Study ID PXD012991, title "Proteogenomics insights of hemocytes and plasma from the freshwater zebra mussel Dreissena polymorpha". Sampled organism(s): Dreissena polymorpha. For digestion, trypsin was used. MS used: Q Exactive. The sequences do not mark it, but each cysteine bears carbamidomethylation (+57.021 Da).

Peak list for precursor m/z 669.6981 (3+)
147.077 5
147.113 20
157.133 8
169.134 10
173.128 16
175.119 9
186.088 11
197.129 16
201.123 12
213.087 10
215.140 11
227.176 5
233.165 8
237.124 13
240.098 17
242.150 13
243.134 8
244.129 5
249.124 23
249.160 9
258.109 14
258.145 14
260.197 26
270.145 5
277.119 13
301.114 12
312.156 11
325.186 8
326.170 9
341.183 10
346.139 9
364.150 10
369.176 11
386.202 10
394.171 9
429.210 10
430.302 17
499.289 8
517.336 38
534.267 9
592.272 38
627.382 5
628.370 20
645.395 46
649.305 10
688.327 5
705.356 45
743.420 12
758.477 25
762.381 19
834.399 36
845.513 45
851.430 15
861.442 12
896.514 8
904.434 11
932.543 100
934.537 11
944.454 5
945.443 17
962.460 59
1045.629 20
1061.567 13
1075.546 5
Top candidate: KDGQYLEQISSIQSGIIK 99%
PTMs: none; Monoisotopic mass: 2006.0684 Da; Error: +2.0 ppm; Share of listed intensity explained: 69%; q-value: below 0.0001; Protein: Uncharacterized protein (DPMN_187041, A0A9D4I8P9); Protein positions: 407-424; Organism: Dreissena polymorpha; Precursor neutral mass: 2006.072 Da; Order not shown by the fragments: K1-D2, G3-Q4, G15-I16
Marked peaks: 147.113 y1+, 173.128 internal-IS-CO, 186.088 internal-GQ, 201.123 internal-IS, 215.140 internal-LE-CO, 227.176 internal-II, 240.098 internal-EQ-H2O, 242.150 internal-QI, 243.134 internal-LE, 244.129 b2+, 258.109 internal-EQ, 258.145 internal-SGI, 260.197 y2+, 301.114 internal-DGQ, 386.202 internal-IQSG, 429.210 b4+, 430.302 y4+, 517.336 y5+, 592.272 b5+, 627.382 y6-H2O+, 628.370 y6-NH3+, 645.395 y6+, 688.327 b6-NH3+, 705.356 b6+, 758.477 y7+, 834.399 b7+, 845.513 y8+, 932.543 y9+, 944.454 b8-H2O+, 945.443 b8-NH3+, 962.460 b8+, 1045.629 y10+, 1075.546 b9+